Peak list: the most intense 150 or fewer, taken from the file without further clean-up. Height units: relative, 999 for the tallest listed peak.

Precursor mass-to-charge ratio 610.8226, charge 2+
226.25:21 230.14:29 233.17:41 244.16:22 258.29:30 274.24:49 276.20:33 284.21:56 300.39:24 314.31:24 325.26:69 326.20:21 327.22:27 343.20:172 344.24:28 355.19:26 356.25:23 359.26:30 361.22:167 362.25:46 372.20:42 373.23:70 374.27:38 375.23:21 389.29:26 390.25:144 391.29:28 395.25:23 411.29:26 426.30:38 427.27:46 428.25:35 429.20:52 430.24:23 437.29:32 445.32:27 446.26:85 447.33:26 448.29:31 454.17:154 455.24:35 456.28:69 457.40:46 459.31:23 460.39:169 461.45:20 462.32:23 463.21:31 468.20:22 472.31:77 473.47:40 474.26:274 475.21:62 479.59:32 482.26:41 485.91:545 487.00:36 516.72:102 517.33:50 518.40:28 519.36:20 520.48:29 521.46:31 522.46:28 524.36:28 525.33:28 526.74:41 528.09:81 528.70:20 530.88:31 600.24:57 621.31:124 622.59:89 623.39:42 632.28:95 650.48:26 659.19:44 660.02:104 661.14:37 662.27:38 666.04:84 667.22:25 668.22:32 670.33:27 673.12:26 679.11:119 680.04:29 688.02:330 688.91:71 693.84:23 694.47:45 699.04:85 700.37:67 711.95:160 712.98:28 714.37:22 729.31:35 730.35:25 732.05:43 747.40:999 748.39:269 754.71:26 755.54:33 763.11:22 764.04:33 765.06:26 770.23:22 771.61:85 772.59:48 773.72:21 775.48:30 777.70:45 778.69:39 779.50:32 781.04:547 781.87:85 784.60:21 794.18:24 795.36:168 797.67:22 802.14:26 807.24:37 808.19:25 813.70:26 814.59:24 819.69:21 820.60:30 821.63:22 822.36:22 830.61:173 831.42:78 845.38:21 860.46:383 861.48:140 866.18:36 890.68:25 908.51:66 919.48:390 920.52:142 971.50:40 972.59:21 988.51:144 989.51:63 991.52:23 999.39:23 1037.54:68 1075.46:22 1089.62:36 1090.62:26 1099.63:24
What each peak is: 276.20 y2 +EK, 390.25 y3 +N, 747.40 y6 +FPL, 860.46 y7 +L, 988.51 y8 +Q, 1089.62 y9 +T, 233.17 b2 +MT, 361.22 b3 +Q, 474.26 b4 +L, 621.31 b5 +F, 372.20 y3-H2O, 485.91 y8-H2O++, 343.20 b3-H2O, 456.28 b4-H2O, 700.37 b6-H2O, 446.26 a4, 362.25 b3 13C, 391.29 y3 13C, 475.21 b4 13C, 748.39 y6 13C, 861.48 y7 13C, 989.51 y8 13C, 1090.62 y9 13C
Peptide candidates: {"MTQLFPLNEK": "99%"}
Modified residues: none
Formula: C55H89N13O16S
Calculated mass: 1219.6271 Da
Intensity explained: 37%
Backbone bonds with an ion: 7 of 9
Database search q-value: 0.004
Species: Bdellovibrio bacteriovorus
Order not fixed by the main ion series: P6-L7, E9-K10

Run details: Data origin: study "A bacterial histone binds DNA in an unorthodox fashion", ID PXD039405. The digestion used trypsin. How were the ions fragmented? By CID. The fragment scans are low resolution (about ±0.5 m/z).